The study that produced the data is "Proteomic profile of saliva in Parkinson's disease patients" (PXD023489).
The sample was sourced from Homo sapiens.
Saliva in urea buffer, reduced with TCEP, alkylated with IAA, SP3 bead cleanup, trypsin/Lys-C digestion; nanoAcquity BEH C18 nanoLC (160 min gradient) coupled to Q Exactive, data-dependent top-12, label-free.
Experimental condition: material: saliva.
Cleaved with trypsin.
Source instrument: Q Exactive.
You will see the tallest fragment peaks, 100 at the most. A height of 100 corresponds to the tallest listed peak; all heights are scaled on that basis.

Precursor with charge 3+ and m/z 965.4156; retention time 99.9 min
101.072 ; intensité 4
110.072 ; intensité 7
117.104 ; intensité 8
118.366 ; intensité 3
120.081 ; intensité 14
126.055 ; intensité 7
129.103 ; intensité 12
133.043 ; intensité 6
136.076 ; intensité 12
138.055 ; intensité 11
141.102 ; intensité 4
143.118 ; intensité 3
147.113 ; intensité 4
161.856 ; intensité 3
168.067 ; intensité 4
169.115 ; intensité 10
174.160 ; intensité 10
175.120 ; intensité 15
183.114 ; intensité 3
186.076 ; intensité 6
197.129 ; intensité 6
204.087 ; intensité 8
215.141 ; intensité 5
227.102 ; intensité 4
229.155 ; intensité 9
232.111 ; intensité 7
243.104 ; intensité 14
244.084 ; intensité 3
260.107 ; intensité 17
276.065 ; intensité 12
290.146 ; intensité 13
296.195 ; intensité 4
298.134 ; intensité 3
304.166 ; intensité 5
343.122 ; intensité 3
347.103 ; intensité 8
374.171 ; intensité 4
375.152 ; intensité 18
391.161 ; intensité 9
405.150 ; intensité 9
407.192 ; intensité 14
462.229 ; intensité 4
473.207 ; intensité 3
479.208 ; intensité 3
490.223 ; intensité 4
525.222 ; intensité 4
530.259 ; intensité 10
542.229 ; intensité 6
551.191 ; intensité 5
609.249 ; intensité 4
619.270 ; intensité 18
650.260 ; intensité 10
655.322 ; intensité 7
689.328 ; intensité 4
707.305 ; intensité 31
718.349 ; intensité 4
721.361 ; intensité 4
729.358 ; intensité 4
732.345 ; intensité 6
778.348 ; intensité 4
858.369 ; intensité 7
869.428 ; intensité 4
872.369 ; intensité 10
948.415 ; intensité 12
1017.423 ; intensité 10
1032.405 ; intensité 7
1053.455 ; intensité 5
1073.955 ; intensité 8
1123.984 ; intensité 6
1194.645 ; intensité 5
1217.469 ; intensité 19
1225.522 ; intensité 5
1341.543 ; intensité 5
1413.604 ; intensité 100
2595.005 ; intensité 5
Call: VC(cam)DAGFVLSGDTC(cam)VPVGQC(cam)GC(cam)LHDDR
ID confidence: 90%
Runners-up: n/a
Modifications: carbamidomethylation on C2, carbamidomethylation on C13, carbamidomethylation on C19 and carbamidomethylation on C21
Molecular formula: C117H184N36O42S4
Calculated mass: 2893.2252 Da
Precursor error: -0.1 ppm
Bonds covered: 10 of 25
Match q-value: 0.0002
From protein: IgGFc-binding protein (FCGBP, Q9Y6R7)
Precursor neutral mass: 2893.225 Da
Residues the ladder does not order: V1-C2, D3-F6, V7-V14, P15-V16, G17-Q18, G20-C21, H23-D24
Annotation: 1413.604 = y(12), 707.305 = y(12)^2, 1217.469 = y(10), 260.107 = b(2), 175.120 = y(1), 120.081 = F immonium, 290.146 = y(2), 276.065 = int. C(cam)D, 872.369 = y(7), 650.260 = b(6), 391.161 = int. DAGF, 347.103 = int. C(cam)DA, 110.072 = H immonium, 1032.405 = y(8), 232.111 = a(2), 655.322 = y(5), 133.043 = C(cam) immonium, 542.229 = y(4), 197.129 = int. VP, 304.166 = int. GFV, 296.195 = int. VPV, 101.072 = Q immonium, 609.249 = y(10)^2